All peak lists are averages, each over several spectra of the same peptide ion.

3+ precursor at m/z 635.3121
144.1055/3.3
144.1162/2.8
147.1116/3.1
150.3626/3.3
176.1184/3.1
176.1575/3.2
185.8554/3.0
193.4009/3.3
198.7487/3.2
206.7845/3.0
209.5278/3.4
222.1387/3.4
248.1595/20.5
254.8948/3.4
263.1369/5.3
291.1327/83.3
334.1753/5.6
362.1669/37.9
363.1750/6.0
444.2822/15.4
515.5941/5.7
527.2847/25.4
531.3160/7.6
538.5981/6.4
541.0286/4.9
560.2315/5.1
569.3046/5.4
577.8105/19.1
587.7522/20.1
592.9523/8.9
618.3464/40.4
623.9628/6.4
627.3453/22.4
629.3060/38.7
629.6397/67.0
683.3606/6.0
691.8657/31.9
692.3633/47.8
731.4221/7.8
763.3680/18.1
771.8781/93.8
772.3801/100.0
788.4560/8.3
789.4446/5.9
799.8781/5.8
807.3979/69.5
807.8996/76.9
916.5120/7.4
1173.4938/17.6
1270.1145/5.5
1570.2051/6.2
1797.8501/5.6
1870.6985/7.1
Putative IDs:
  V[+27.9949]YAC[+57.0215]EVTHQGLSSPVTK: 0.99
Mods: formylation on V1 and carbamidomethylation on C4 | Calculated mass: 1902.9146 Da | Bonds covered: 15 of 16 | Residues the ladder does not order: P14-V15
Peak annotations: y14 2+ isotope (772.3801) | y14 2+ (771.8781) | b2 (291.1327) | y15 2+ isotope (807.8996) | y15 2+ (807.3979) | precursor-NH3 3+ (629.6397) | y13 2+ isotope (692.3633) | y6 (618.3464) | precursor-H2O 3+ (629.3060) | b3 (362.1669) | y13 2+ (691.8657) | y10 2+ (527.2847) | y12 2+ (627.3453) | y2 (248.1595) | y11 2+ (577.8105) | y14-NH3 2+ (763.3680) | b10 (1173.4938) | y4 (444.2822) | y16 3+ (592.9523) | y8 (788.4560) | y7 (731.4221) | y5 (531.3160) | y9 (916.5120) | y15 3+ (538.5981) | b3 isotope (363.1750) | y13-NH3 2+ (683.3606) | a3 (334.1753) | y11-NH3 2+ (569.3046) | a2 (263.1369) | y1 (147.1116)

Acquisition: Fragmented using HCD.